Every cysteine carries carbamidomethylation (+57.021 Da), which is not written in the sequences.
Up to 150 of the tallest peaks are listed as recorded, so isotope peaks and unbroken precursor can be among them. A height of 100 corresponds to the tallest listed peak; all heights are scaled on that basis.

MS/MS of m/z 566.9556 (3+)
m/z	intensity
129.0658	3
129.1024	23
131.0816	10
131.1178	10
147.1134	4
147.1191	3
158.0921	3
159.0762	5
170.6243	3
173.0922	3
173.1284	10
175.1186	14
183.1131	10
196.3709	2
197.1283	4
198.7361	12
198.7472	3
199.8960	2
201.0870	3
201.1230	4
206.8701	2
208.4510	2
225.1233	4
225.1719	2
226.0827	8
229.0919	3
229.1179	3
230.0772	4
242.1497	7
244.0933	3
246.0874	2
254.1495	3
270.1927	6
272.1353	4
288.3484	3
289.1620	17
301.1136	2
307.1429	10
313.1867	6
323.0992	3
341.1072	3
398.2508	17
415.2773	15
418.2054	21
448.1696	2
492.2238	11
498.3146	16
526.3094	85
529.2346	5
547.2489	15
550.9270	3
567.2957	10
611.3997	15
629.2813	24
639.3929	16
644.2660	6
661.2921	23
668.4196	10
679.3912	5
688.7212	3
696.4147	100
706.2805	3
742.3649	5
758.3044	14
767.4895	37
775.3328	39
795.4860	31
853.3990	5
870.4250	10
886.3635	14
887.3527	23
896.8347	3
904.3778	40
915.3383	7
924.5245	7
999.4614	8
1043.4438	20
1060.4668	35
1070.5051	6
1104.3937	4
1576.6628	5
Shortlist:
- RLQQIGVENNEENR, probability 99%
Mods: none | Chemical formula: C68H115N25O26 | Calculated monoisotopic mass: 1697.8445 Da | Explained intensity: 71% | Bonds covered: 12 of 13 | Protein match: Fructose-bisphosphate aldolase (P53442) | Protein's organism: Schistosoma mansoni | Measured neutral mass: 1697.845 Da | Order not shown by the fragments: R1-L2
What each peak is:
158.09,y1-NH3
175.12,y1
201.12,internal VE-CO
226.08,internal EN-H2O
229.09,internal NN
229.12,internal VE
242.15,internal LQ
244.09,internal EN
270.19,b2
272.14,y2-NH3
289.16,y2
398.25,b3
418.21,y3
498.31,a4
526.31,b4
529.23,y4-H2O
547.25,y4
611.40,a5
639.39,b5
644.27,y5-NH3
661.29,y5
668.42,a6
679.39,b6-NH3
696.41,b6
758.30,y6-NH3
767.49,a7
775.33,y6
795.49,b7
886.36,y7-H2O
887.35,y7-NH3
904.38,y7
924.52,b8
1043.44,y9-NH3
1060.47,y9

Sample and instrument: Source organism: Schistosoma mansoni. Conditions of this sample: material: esophageal fragment; time: adult, 45 days after mouse infection. Digestion was done with trypsin.